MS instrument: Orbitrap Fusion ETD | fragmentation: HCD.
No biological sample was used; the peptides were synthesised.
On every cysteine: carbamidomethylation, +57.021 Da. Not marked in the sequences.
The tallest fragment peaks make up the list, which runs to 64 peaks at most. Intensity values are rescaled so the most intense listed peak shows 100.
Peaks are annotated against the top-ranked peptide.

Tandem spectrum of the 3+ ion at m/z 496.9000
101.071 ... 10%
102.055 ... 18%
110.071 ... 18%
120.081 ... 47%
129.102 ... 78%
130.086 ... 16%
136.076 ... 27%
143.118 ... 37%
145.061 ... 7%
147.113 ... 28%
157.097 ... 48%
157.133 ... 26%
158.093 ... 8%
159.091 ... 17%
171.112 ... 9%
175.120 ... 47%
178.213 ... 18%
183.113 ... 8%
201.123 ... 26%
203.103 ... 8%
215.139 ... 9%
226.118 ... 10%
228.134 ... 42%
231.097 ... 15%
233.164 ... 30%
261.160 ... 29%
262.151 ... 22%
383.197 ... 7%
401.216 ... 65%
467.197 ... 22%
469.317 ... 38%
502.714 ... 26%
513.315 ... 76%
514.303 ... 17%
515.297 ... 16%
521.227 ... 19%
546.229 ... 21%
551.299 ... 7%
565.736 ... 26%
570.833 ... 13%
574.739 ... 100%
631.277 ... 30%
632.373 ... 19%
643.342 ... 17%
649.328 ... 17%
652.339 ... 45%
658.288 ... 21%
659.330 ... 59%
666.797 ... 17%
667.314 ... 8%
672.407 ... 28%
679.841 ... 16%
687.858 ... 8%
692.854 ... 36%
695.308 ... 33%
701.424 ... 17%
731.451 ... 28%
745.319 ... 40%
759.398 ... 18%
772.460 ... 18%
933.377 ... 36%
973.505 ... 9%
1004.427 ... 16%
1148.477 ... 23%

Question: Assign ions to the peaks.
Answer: 175.120 [y1]; 521.227 [y3]; 658.288 [y4]; 745.319 [y5]; 933.377 [y7]; 467.197 [y7^2]; 1004.427 [y8]; 502.714 [y8^2]; 546.229 [y9^2]; 1148.477 [y10]; 574.739 [y10^2]; 631.277 [y11^2]; 666.797 [y12^2]; 695.308 [y13^2]; 157.097 [b2]; 228.134 [b3]; 158.093 [y1-NH3]; 565.736 [y10-H2O^2]; 129.102 [a2]; 143.118 [IG-CO internal]; 145.061 [GS internal]; 171.112 [IG internal]; 110.071 [immonium H]; 159.091 [immonium W]

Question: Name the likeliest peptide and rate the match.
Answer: VGAIGSAGMSHCWR - 99%

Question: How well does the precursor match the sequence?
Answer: Referenced to the computed m/z of 496.8993, the error is +1.3 ppm.

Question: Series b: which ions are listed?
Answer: b2 and b3.